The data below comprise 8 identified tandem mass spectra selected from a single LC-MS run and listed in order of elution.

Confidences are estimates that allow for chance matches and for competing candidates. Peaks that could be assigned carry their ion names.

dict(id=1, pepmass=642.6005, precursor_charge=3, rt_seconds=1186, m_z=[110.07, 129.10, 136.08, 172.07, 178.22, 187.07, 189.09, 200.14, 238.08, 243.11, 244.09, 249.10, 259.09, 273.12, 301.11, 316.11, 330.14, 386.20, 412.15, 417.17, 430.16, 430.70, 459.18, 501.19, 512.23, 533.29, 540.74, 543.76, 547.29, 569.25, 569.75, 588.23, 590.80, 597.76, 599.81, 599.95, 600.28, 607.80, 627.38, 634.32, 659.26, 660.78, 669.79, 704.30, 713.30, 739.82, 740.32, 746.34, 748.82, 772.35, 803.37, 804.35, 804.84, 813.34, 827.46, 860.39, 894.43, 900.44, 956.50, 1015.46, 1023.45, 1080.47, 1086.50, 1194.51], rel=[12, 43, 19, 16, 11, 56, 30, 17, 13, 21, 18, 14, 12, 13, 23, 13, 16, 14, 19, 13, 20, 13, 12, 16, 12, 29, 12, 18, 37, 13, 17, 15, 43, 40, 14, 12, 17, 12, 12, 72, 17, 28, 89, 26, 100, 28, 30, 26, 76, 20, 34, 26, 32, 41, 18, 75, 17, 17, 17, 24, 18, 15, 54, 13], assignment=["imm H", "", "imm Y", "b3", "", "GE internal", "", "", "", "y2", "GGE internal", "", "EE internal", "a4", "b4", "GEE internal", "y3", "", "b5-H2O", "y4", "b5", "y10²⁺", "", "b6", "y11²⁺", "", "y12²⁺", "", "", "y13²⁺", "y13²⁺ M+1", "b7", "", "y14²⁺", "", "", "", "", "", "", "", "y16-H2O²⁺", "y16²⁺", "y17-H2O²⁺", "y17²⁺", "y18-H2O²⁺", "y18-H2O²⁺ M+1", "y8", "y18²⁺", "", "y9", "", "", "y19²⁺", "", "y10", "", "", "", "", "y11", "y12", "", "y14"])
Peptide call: GGGEEASGSGGGYGGGSGKSSHS, high

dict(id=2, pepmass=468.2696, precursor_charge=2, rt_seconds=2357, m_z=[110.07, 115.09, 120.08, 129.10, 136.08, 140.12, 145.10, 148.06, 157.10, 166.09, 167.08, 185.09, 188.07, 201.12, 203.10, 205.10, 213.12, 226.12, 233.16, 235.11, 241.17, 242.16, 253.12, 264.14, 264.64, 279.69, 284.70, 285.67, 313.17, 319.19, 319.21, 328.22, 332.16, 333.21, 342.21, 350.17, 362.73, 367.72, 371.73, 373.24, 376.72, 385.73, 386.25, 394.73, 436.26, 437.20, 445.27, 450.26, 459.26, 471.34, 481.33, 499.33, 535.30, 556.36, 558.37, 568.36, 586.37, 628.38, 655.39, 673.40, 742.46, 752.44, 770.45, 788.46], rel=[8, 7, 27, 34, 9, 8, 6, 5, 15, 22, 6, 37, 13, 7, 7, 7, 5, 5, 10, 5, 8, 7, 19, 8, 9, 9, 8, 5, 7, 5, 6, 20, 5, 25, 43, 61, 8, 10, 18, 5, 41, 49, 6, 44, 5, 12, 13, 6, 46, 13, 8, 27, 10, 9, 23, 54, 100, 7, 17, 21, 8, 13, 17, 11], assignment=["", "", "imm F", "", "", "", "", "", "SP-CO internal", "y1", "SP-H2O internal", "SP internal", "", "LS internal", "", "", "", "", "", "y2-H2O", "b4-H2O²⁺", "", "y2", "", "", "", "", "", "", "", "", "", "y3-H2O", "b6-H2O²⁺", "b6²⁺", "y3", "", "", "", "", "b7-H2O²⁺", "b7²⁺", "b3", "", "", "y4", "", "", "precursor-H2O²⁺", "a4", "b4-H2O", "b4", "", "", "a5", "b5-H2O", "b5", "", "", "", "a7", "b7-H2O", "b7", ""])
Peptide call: RTKLSPSF, high

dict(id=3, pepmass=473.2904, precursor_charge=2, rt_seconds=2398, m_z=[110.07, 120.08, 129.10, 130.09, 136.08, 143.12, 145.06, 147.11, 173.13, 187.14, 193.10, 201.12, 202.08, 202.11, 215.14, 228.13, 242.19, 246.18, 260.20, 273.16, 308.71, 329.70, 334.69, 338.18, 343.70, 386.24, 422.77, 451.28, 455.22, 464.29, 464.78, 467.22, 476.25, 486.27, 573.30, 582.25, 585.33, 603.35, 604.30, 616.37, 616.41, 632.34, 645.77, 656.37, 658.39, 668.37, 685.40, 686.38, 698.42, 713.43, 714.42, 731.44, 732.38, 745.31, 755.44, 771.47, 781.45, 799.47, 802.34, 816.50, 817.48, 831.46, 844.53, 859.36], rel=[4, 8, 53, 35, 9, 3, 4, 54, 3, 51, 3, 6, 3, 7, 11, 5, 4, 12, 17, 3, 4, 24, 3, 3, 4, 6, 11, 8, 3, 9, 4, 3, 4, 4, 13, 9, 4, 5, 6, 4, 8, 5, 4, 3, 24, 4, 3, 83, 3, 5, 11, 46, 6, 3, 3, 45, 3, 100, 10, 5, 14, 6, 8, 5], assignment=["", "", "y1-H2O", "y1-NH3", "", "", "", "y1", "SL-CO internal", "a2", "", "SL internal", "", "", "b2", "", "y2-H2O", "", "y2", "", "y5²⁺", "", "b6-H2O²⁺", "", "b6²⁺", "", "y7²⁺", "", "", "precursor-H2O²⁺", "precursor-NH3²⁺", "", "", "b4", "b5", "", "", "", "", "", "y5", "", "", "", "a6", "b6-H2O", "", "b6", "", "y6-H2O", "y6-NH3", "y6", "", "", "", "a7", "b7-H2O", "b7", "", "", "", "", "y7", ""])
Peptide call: TLDRSLLK, high

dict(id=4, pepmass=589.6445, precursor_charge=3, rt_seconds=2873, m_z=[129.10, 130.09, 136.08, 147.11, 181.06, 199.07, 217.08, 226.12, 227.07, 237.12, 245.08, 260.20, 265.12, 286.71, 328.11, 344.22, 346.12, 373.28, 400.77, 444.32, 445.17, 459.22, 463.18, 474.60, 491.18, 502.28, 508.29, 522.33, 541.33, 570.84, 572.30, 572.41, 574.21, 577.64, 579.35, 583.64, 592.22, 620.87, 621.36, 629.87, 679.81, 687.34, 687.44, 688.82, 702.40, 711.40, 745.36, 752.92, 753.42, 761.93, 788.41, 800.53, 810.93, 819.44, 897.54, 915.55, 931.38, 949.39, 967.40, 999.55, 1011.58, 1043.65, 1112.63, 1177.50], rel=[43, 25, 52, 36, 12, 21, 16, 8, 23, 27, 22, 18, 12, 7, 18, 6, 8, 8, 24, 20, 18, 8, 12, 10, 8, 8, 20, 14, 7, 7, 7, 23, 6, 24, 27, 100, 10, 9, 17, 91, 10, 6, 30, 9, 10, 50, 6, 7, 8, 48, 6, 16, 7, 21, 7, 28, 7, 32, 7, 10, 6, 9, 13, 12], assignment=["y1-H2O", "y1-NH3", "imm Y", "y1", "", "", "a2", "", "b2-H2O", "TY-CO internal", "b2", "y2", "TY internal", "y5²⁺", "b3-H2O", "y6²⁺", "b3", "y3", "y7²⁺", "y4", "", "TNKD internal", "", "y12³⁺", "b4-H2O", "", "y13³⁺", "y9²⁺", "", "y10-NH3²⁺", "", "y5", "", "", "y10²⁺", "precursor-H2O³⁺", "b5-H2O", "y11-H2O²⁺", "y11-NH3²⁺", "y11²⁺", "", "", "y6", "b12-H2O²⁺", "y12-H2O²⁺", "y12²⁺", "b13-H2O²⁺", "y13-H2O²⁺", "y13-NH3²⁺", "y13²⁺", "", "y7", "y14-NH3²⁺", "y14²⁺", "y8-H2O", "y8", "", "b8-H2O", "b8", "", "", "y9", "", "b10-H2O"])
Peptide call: EDTYTNKDLDKALLK, high

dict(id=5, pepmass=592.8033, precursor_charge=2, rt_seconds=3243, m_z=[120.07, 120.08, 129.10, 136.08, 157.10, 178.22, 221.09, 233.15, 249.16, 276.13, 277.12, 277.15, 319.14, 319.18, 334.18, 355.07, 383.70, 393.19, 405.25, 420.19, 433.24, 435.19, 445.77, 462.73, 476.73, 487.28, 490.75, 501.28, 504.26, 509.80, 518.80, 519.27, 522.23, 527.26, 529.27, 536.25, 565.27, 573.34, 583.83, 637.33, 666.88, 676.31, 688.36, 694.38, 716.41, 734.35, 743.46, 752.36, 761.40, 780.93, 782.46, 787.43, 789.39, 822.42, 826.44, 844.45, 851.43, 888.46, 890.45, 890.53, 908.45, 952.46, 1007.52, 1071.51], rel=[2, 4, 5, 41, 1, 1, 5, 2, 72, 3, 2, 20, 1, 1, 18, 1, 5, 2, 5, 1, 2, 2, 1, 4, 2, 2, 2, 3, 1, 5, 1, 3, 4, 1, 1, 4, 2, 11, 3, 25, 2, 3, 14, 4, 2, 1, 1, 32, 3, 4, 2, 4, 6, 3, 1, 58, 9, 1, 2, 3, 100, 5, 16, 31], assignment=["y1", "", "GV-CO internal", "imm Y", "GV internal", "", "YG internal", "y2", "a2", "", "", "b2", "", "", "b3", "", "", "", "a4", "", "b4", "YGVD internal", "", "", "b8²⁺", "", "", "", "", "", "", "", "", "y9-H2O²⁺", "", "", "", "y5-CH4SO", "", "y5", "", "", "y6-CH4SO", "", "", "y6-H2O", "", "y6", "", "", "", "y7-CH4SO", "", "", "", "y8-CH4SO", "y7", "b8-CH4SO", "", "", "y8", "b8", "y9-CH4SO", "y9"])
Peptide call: IYGVDTRM[Oxidation]LT, high

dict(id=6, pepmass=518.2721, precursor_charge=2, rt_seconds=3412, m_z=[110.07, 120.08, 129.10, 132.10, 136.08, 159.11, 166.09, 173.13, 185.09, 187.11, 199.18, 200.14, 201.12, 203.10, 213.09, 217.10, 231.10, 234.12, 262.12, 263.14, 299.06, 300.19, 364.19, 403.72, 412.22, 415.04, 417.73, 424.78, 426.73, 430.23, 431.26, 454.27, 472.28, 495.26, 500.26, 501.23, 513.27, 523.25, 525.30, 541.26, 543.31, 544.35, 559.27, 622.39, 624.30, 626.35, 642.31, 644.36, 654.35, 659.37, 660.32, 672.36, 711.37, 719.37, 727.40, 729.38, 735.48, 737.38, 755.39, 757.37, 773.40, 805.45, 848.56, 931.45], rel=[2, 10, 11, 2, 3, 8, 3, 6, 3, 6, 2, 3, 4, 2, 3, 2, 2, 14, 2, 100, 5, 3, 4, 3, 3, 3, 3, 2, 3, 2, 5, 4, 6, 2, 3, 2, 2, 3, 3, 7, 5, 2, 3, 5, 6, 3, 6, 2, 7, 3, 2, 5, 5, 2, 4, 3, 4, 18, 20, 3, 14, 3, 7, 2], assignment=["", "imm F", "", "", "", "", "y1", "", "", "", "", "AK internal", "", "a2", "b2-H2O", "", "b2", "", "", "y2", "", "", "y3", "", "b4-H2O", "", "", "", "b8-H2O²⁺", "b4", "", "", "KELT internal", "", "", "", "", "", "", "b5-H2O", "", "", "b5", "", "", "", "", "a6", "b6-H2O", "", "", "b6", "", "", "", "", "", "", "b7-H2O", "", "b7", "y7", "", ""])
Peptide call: ETAKELTPF, high

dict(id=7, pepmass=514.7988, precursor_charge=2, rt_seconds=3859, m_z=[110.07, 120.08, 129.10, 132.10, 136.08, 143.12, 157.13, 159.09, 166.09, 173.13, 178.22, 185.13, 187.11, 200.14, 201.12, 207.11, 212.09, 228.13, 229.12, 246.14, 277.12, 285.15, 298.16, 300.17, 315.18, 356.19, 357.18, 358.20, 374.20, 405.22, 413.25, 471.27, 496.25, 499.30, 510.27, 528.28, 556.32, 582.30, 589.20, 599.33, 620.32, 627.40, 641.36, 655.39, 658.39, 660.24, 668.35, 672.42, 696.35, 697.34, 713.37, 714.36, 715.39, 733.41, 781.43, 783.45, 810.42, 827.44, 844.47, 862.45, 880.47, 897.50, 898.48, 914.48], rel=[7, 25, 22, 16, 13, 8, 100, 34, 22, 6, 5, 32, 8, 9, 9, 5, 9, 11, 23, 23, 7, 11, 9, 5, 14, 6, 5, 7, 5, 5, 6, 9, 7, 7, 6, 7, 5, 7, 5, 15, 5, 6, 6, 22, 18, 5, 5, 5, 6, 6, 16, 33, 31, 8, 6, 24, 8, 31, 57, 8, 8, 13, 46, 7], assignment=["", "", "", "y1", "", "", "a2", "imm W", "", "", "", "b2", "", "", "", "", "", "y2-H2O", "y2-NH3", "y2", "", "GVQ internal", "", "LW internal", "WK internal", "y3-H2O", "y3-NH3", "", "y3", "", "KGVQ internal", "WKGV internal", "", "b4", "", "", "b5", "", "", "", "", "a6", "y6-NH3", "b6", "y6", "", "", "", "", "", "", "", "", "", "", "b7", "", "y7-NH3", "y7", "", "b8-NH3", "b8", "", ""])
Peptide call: ALWKGVQNL, high

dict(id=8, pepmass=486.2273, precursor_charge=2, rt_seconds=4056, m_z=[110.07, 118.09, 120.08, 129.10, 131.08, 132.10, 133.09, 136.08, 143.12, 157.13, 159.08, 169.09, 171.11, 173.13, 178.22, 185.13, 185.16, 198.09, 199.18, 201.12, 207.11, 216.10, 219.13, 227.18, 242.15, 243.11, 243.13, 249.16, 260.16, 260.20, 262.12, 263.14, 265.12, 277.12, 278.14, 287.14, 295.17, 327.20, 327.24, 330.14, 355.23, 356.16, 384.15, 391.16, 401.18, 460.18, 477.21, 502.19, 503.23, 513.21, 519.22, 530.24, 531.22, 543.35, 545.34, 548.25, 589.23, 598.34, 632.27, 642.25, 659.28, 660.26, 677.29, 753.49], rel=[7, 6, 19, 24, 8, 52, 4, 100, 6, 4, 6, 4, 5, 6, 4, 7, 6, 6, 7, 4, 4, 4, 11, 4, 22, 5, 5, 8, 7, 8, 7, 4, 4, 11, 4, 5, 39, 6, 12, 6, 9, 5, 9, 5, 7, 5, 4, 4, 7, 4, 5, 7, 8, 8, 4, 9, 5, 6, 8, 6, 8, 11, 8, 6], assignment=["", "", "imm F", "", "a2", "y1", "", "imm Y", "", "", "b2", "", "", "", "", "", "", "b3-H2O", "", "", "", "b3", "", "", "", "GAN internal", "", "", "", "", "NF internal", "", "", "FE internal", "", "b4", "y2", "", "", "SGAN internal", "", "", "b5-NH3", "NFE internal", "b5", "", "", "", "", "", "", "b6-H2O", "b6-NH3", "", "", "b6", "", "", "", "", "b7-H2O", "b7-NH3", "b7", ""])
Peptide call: ASGANFEYI, high

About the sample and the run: The sample is from Homo sapiens. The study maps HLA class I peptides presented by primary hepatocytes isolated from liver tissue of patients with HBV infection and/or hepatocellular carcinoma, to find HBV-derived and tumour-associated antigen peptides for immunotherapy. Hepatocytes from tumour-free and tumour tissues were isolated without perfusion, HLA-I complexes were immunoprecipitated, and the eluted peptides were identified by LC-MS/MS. Sample details: extract: HLA-I bound peptides (immunoprecipitation). No protease step here; the peptides were measured undigested. The instrument was Orbitrap Fusion Lumos, and the fragmentation method was HCD.